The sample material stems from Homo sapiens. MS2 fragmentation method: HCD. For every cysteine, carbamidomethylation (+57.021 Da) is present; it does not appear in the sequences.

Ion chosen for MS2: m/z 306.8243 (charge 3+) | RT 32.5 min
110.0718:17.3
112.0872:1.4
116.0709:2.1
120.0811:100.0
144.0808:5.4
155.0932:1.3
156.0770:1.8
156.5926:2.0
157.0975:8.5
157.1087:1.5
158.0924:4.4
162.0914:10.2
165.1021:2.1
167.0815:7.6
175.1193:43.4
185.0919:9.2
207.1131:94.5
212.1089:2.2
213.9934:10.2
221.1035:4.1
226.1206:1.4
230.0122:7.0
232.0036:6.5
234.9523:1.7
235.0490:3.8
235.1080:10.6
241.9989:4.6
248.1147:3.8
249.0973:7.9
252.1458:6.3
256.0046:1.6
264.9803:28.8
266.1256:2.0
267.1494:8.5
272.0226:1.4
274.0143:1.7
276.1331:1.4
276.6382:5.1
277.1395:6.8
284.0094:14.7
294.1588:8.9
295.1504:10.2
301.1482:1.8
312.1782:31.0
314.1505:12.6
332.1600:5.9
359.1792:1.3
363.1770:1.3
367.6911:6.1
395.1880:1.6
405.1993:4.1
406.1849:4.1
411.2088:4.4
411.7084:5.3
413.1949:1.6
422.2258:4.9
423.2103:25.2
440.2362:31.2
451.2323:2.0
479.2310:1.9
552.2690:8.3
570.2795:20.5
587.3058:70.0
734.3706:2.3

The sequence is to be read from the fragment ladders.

Given a precursor m/z of 306.8243 and a charge of 3+, the neutral mass equals 917.451 Da.

y series read C-terminus first; origin at water plus a proton (19.018):
y1 175.1193: +156.1015 = R
y2 312.1782: +137.0589 = H
y3 440.2362: +128.0580 = Q
y4 587.3058: +147.0696 = F
y5 734.3706: +147.0648 = F
Mass difference, last y ion to MH+: 184.09 = a mass that would fit P + S

For the b series, read from the N-terminus and start from a proton (1.007):
b2 185.0919: +184.0846 = a mass that would fit P + S
b3 332.1600: +147.0681 = F
b4 479.2310: +147.0710 = F
Mass difference, last b ion to MH+ minus H2O: 421.22 = a stretch that the mass alone does not identify

Partial sequence: {184.0846}FFQHR.

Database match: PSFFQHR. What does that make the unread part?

184.0846 = PS (calculated 184.085)
Peptide mass: 917.451 Da (calculated).

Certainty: confident, 99%
Peak annotations:
imm H 110.0718
imm R-NH3 112.0872
imm F 120.0811
y(2)++ 156.5926
a(2) 157.0975
y(1)-H2O 157.1087
y(1)-NH3 158.0924
b(2)-H2O 167.0815
y(1) 175.1193
b(2) 185.0919
int SF-CO 207.1131
y(3)-NH3++ 212.1089
int SF 235.1080
int QH 266.1256
int FQ 276.1331
y(4)++ 294.1588
y(2)-NH3 295.1504
precursor-NH3+++ 301.1482
y(2) 312.1782
b(3)-H2O 314.1505
b(3) 332.1600
y(5)-NH3++ 359.1792
y(5)++ 367.6911
y(6)++ 411.2088
int FQH 413.1949
y(3)-H2O 422.2258
y(3)-NH3 423.2103
y(3) 440.2362
a(4) 451.2323
b(4) 479.2310
y(4)-NH3 570.2795
y(4) 587.3058
y(5) 734.3706